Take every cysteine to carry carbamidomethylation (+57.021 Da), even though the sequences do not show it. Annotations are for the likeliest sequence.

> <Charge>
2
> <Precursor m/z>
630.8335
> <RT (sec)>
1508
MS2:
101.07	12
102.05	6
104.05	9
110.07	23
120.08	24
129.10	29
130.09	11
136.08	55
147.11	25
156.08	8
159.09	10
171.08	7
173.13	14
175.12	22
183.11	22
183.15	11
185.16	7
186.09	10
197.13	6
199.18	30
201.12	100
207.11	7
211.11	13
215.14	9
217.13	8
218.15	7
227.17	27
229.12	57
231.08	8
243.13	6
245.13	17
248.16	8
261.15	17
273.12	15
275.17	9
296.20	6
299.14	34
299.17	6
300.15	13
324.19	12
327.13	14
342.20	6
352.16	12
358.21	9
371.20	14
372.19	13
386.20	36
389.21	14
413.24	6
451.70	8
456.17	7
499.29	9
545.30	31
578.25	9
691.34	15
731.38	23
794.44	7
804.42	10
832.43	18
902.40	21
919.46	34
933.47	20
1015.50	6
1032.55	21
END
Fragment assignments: a2 201.12; b2 229.12; y8 919.46; y5 545.30; y1-H2O 129.10; y1 147.11; y6 731.38; y9 1032.55; y7 832.43; y2 261.15; y3 389.21; y3-NH3 372.19; b2-H2O 211.11; imm Q 101.07; b3-H2O 324.19; y1-NH3 130.09; imm W 159.09; b3 342.20; a1 102.05
Top candidate: EVISTWGVQNK
Conf.: 99%
PTMs: none
Elemental formula: C56H89N15O18
Monoisotopic mass: 1259.6510 Da
Precursor mass error: +1.1 ppm
Bonds covered: 8 of 10
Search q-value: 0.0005
Neutral mass: 1259.652 Da

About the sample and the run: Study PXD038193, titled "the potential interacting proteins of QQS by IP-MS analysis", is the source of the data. In terms of species, the sample is from Arabidopsis thaliana. Conditions of this sample: material: anthers; time: flower stage 12-15; genotype: QQS overexpression (35S:QQS-Flag); extract: anti-FLAG immunoprecipitation. The digest was prepared with trypsin. Instrument used: LTQ. Fragmentation used: HCD.